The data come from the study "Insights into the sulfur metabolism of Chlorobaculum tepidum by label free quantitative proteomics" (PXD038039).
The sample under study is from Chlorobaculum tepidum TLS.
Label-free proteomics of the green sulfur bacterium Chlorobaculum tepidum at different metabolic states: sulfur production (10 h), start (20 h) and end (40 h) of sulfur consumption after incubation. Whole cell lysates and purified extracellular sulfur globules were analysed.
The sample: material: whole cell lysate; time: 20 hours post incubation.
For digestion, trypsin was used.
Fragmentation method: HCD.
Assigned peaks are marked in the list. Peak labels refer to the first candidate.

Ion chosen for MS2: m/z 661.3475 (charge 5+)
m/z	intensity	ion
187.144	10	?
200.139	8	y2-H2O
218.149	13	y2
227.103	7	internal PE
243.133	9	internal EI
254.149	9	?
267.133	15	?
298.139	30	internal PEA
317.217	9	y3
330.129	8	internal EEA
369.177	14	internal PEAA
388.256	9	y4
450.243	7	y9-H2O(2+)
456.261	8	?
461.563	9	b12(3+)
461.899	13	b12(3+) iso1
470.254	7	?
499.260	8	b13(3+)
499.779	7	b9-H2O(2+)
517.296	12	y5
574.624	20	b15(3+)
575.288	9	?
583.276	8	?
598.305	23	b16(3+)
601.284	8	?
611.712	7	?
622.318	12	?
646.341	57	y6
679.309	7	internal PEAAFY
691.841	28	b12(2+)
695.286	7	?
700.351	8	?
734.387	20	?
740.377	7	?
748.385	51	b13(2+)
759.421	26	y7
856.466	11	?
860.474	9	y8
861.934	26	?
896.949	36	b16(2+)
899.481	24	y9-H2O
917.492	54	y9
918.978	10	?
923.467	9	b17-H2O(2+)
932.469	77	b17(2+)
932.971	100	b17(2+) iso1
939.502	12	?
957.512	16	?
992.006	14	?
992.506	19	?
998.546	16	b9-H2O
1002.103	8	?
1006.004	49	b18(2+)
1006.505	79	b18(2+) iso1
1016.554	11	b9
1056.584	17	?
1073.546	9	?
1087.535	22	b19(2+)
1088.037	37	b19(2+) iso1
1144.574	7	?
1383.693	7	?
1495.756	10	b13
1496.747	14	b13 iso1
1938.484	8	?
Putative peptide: GFKEIIDGRHDNLPEAAFYLVGTIEEAVAK
How sure: 99%
Runners-up: -
PTMs: none
Formula: C150H232N38O46
Mass error: +0.9 ppm
Backbone bonds with an ion: 16 of 29
Protein: ATP synthase subunit beta 2 (atpD2, Q8KAC9)
Protein's organism: Chlorobaculum tepidum
Precursor neutral mass: 3301.701 Da